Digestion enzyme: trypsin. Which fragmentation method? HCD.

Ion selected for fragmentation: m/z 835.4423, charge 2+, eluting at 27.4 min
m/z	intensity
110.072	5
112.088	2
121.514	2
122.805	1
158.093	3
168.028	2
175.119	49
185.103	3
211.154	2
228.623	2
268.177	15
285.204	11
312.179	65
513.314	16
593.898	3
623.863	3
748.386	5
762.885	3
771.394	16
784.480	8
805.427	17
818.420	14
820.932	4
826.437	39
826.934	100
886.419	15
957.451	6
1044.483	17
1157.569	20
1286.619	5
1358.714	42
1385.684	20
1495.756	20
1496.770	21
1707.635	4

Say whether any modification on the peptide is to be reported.
No, none to report.

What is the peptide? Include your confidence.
{"KRVEISAPSNFEHR": 0.99}

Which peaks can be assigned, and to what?
  175.119 y_1
  312.179 y_2
  886.419 y_7
  957.451 y_8
  1044.483 y_9
  1157.569 y_10
  1286.619 y_11
  1385.684 y_12
  771.394 y_13++
  285.204 b_2
  513.314 b_4
  784.480 b_7
  1358.714 b_12
  1495.756 b_13
  748.386 b_13++
  158.093 y_1-NH3
  762.885 y_13-NH3++
  268.177 b_2-NH3
  826.437 precursor-H2O++
  826.934 precursor-NH3++
  110.072 immonium H
  112.088 immonium R-NH3
  1496.770 b_13 iso1

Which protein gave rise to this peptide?
Serine/threonine-protein kinase PAK 4 (PAK4, O96013), residues 7 to 20.

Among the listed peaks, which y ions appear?
y1, y2, y7, y8, y9, y10, y11, y12 and y13.